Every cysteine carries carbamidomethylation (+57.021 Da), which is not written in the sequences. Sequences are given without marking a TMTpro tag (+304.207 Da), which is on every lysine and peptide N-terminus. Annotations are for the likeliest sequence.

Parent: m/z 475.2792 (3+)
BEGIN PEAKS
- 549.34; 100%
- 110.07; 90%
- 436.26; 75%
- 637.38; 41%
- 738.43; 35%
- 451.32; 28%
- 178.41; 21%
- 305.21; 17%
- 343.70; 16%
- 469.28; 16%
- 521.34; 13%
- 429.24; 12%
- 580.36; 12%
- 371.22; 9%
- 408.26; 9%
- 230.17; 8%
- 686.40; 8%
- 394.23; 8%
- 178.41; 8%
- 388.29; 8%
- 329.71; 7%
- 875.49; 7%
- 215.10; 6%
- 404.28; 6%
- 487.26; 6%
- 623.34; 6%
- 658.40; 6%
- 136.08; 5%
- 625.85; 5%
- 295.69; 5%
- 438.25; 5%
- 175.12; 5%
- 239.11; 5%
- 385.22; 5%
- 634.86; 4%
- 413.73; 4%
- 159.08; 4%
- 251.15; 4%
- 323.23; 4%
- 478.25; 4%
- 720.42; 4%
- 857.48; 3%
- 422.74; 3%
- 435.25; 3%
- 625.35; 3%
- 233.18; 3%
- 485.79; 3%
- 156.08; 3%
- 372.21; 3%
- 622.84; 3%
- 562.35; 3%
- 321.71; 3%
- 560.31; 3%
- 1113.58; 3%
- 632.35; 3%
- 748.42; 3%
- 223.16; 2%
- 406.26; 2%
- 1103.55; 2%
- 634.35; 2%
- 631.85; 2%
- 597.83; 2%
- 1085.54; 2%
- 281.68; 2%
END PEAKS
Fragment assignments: {"y1 +K": 451.32, "y2 +E": 580.36, "y3 +G": 637.38, "y4 +T": 738.43, "y5 +H": 875.49, "y5^2+": 438.25, "b1 +M": 436.26, "b2 +I": 549.34, "b3 +H": 686.40, "b3^2+": 343.70, "b4^2+ +T": 394.23, "b5^2+ +G": 422.74, "b6^2+ +E": 487.26, "y2-H2O": 562.35, "y2-H2O^2+": 281.68, "y4-H2O": 720.42, "y5-H2O": 857.48, "y5-H2O^2+": 429.24, "y6-H2O^2+": 485.79, "b4-H2O^2+": 385.22, "b5-H2O^2+": 413.73, "b6-H2O^2+": 478.25, "a1": 408.26, "a2": 521.34, "a3": 658.40, "p-H2O^3+": 469.28, "internal TG": 159.08, "internal IH-CO": 223.16, "internal HT": 239.11, "internal IH": 251.15, "imm(H)": 110.07, "whole tag": 305.21}
Ranked matches:
* MIHTGEK (99%)
Modifications: only the fixed ones; Error: +0.5 ppm; Explained intensity: 78%; Measured neutral mass: 1422.816 Da; Residues whose order the peaks leave open: none

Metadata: The analysed material came from Homo sapiens. Recorded for this sample: strain: HCT116; material: cell lysate; extract: soluble fraction after 48-58 °C heat gradient; multiplexed treatments: water control, O-acetyl-ADP-ribose, ADP-ribose, nicotinamide, NAD, AMP (1 mM each). Protein digestion was performed with trypsin. The instrument was Orbitrap Fusion Lumos, and the fragmentation method was HCD.